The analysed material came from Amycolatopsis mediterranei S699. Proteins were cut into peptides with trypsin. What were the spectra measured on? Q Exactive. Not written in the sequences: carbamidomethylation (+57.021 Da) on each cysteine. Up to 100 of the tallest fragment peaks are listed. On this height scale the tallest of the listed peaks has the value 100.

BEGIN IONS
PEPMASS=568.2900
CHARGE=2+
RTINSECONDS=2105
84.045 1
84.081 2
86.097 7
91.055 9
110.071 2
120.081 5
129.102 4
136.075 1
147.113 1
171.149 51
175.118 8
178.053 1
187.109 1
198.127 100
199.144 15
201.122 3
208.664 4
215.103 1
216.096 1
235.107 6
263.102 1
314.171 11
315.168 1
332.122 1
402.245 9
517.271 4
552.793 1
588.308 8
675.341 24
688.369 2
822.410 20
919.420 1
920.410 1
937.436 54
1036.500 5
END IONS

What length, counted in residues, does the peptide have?
Residues: 10.

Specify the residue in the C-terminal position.
R = arginine.

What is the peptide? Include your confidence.
1) VVDFSADQVR - 0.99

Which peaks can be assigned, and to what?
ion	m/z
Q-NH3 immonium	84.045
F immonium	120.081
a2+	171.149
y1+	175.118
int. VD-CO	187.109
b2+	199.144
int. VD	215.103
int. FS	235.107
int. DF	263.102
b3+	314.171
y3+	402.245
y4+	517.271
y5+	588.308
y6+	675.341
y7+	822.410
y8-H2O+	919.420
y8-NH3+	920.410
y8+	937.436
y9+	1036.500

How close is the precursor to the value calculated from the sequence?
From the calculated m/z, 568.2907, an error of -1.3 ppm follows.

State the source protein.
UDP-glucose 4-epimerase (RAM_02405, A0A9R0NQW5), residues 274 to 283.

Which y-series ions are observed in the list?
y1, y3, y4, y5, y6, y7, y8 and y9.

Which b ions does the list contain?
b2 and b3.